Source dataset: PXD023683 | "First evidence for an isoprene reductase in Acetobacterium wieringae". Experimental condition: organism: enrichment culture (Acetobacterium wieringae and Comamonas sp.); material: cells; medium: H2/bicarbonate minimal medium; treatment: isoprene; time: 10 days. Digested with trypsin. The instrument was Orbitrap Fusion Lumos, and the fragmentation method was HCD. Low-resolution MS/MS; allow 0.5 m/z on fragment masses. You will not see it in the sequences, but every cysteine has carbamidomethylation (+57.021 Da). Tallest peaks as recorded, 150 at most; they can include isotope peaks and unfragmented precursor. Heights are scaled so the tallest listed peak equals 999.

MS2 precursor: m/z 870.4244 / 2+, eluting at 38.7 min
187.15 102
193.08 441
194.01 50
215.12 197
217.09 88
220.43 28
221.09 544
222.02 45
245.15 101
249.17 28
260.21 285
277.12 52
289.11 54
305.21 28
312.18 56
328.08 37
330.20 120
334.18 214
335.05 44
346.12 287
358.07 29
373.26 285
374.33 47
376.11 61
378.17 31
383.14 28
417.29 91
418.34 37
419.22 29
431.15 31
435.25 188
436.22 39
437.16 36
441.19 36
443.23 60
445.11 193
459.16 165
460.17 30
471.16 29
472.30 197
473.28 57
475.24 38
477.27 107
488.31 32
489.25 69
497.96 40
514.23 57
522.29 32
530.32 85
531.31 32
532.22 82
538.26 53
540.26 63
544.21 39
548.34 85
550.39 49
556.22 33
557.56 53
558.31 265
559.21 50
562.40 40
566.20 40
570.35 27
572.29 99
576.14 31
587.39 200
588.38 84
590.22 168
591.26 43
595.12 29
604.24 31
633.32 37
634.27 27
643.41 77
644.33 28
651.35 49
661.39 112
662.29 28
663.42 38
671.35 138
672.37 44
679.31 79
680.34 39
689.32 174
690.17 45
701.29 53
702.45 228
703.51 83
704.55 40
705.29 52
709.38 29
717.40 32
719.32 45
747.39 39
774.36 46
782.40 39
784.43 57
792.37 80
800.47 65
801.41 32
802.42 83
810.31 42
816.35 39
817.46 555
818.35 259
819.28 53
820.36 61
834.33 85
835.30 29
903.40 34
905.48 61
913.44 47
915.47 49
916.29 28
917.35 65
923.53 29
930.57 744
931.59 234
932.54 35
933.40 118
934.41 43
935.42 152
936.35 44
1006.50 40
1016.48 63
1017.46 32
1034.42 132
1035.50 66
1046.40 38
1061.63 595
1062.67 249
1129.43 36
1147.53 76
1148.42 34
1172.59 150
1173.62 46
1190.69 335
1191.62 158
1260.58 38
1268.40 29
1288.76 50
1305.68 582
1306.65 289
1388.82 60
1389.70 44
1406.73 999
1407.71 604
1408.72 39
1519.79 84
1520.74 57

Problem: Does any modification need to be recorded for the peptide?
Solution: No, none.

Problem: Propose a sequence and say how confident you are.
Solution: GYITDEMLDDDVILK (99%)

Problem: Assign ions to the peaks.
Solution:
260.21 y2+
373.26 y3+
472.30 y4+
587.39 y5+
702.45 y6+
817.46 y7+
930.57 y8+
1061.63 y9+
1190.69 y10+
1305.68 y11+
1406.73 y12+
1519.79 y13+
221.09 b2+
334.18 b3+
435.25 b4+
550.39 b5+
679.31 b6+
810.31 b7+
923.53 b8+
570.35 y5-NH3+
800.47 y7-NH3+
1172.59 y10-H2O+
417.29 b4-H2O+
532.22 b5-H2O+
661.39 b6-H2O+
792.37 b7-H2O+
905.48 b8-H2O+
193.08 a2+
651.35 a6+
782.40 a7+
374.33 y3+ M+1
436.22 b4+ M+1
473.28 y4+ M+1
588.38 y5+ M+1
662.29 b6-H2O+ M+1
680.34 b6+ M+1
703.51 y6+ M+1
801.41 y7-NH3+ M+1
818.35 y7+ M+1
931.59 y8+ M+1
1062.67 y9+ M+1
1191.62 y10+ M+1
1306.65 y11+ M+1
1407.71 y12+ M+1
1520.74 y13+ M+1

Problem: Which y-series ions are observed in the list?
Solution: y2, y3, y4, y5, y6, y7, y8, y9, y10, y11, y12 and y13.

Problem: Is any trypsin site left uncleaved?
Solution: No.

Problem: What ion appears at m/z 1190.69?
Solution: The annotation at m/z 1190.69 is y10+, which stands for the last 10 residues (EMLDDDVILK), charge 1+.